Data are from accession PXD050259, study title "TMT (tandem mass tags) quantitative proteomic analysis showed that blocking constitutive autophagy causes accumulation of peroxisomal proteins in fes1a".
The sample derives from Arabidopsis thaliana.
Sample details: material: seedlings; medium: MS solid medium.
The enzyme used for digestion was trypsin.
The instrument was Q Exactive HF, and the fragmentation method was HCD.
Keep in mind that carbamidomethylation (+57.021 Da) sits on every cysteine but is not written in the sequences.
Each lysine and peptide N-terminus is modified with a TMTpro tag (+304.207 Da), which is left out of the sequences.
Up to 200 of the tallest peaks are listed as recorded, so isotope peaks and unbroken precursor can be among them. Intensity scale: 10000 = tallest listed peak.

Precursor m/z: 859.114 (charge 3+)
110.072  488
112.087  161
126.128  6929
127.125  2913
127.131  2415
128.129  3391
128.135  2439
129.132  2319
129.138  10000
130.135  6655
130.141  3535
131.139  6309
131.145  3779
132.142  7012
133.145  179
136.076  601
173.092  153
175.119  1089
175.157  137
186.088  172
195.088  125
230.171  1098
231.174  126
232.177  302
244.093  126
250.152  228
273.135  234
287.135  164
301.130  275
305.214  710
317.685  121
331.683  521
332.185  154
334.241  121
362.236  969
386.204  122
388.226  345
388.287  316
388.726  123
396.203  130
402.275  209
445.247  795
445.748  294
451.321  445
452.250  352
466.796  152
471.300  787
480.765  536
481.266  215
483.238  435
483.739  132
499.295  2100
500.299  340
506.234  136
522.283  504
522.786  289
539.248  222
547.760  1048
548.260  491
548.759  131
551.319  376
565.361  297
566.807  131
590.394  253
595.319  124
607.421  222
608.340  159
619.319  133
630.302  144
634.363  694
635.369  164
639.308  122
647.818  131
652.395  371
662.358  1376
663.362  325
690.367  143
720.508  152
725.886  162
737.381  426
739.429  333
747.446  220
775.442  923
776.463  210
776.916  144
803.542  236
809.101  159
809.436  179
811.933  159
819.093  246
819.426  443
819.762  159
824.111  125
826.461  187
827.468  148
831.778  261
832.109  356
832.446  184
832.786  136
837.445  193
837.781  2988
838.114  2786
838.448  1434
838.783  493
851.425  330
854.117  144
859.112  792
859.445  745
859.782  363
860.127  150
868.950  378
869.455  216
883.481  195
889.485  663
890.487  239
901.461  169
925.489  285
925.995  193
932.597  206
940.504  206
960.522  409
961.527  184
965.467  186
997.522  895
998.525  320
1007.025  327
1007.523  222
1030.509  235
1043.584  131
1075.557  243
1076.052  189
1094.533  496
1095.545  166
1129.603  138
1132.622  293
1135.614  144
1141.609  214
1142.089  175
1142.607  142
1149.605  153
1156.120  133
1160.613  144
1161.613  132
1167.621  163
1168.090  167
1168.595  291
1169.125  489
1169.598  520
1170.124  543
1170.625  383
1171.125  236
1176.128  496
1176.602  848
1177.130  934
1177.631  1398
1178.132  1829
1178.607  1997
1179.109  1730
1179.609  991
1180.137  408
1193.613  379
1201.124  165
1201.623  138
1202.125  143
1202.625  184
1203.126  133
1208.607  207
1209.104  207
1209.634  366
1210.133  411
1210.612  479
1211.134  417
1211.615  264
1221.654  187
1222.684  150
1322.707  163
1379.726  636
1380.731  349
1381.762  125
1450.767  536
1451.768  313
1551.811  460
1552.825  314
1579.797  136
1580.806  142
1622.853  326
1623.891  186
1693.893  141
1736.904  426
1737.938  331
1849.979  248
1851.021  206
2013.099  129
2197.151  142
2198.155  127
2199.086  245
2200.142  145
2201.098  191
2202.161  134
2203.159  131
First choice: GHYLNATAGTCEEM[Oxidation]IKR - tentative; or GHYLNATAGTCEEM[Oxidation]LKR - tentative
Mass alone cannot separate the I and L versions.
Matched peaks for the first candidate:
imm. H: 110.072
imm. R-NH3: 112.087
tag reporter: 126.128
tag reporter: 127.125
tag reporter: 127.131
tag reporter: 128.129
tag reporter: 128.135
tag reporter: 129.132
tag reporter: 129.138
tag reporter: 130.135
tag reporter: 130.141
tag reporter: 131.139
tag reporter: 131.145
tag reporter: 132.142
tag reporter: 133.145
imm. Y: 136.076
y1: 175.119
b2 2+: 250.152
internal NAT: 287.135
whole tag: 305.214
b3 2+: 331.683
b3 2+ M+1: 332.185
a1: 334.241
b1: 362.236
b4 2+: 388.226
b4 2+ M+1: 388.726
b5 2+: 445.247
b5 2+ M+1: 445.748
a2: 471.300
b6 2+: 480.765
b6 2+ M+1: 481.266
b2: 499.295
b2 M+1: 500.299
b7-H2O 2+: 522.283
b7-H2O 2+ M+1: 522.786
b8 2+: 566.807
y2-NH3: 590.394
b9 2+: 595.319
y2: 607.421
a3: 634.363
a3 M+1: 635.369
b3: 662.358
b3 M+1: 663.362
y3: 720.508
a4: 747.446
b4: 775.442
y4-CH4SO: 803.542
precursor-CH4SO 3+: 837.781
precursor-CH4SO 3+ M+1: 838.114
precursor-CH4SO 3+ M+2: 838.448
precursor-CH4SO 3+ M+3: 838.783
precursor 3+: 859.112
precursor 3+ M+1: 859.445
precursor 3+ M+2: 859.782
b5: 889.485
b5 M+1: 890.487
b6: 960.522
b6 M+1: 961.527
y15-NH3 2+: 1030.509
y7-CH4SO: 1221.654
y8-CH4SO: 1322.707
y9-CH4SO: 1379.726
y9-CH4SO M+1: 1380.731
y10-CH4SO: 1450.767
y10-CH4SO M+1: 1451.768
y11-CH4SO: 1551.811
y11-CH4SO M+1: 1552.825
y12-CH4SO: 1622.853
y13-CH4SO: 1736.904
y14-CH4SO: 1849.979